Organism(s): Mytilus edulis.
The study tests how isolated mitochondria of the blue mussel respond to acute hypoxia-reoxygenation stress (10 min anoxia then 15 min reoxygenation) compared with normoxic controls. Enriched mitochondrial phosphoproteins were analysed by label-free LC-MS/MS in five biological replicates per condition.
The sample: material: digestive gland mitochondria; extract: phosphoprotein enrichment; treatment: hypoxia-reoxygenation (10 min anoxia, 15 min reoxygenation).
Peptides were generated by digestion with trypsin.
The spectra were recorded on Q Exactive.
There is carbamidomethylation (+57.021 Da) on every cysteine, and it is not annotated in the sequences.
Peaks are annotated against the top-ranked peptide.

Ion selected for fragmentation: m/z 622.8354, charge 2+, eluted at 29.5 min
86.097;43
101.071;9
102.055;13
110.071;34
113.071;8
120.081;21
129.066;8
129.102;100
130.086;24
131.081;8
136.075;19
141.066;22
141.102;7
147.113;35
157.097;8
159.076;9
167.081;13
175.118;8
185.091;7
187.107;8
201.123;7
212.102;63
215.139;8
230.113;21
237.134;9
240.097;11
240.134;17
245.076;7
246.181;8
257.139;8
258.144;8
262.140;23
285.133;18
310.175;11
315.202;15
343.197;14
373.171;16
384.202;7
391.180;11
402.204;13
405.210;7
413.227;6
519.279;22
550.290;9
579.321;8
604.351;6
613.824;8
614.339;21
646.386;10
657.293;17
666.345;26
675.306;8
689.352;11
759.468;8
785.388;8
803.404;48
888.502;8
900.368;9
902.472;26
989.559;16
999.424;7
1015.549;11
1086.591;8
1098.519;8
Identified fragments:
m/z 147.11: y1 +K
m/z 262.14: y2 +D
m/z 391.18: y3 +E
m/z 519.28: y4 +K
m/z 666.35: y5 +F
m/z 803.40: y6 +H
m/z 402.20: y6^2+
m/z 902.47: y7 +V
m/z 1015.55: y8 +L
m/z 1086.59: y9 +A
m/z 159.08: b2 +GT
m/z 230.11: b3 +A
m/z 343.20: b4 +L
m/z 579.32: b6 +VH
m/z 129.10: y1-H2O
m/z 130.09: y1-NH3
m/z 373.17: y3-H2O
m/z 785.39: y6-H2O
m/z 141.07: b2-H2O
m/z 212.10: b3-H2O
m/z 131.08: a2
m/z 315.20: a4
m/z 613.82: p-H2O^2+
m/z 237.13: int. VH
m/z 240.13: int. KE-H2O
m/z 245.08: int. ED
m/z 257.14: int. HF-CO
m/z 258.14: int. KE
m/z 285.13: int. HF
m/z 384.20: int. VHF
m/z 405.21: int. FKE
m/z 413.23: int. HFK
m/z 86.10: immonium L/I
m/z 102.06: immonium E
m/z 110.07: immonium H
m/z 120.08: immonium F
Best hit: GTALVHFKEDK, probability 99%
PTMs: none; Theoretical neutral mass: 1243.6561 Da; Mass error: +0.1 ppm; Share of listed intensity explained: 73%; Order not fixed by the main ion series: G1-T2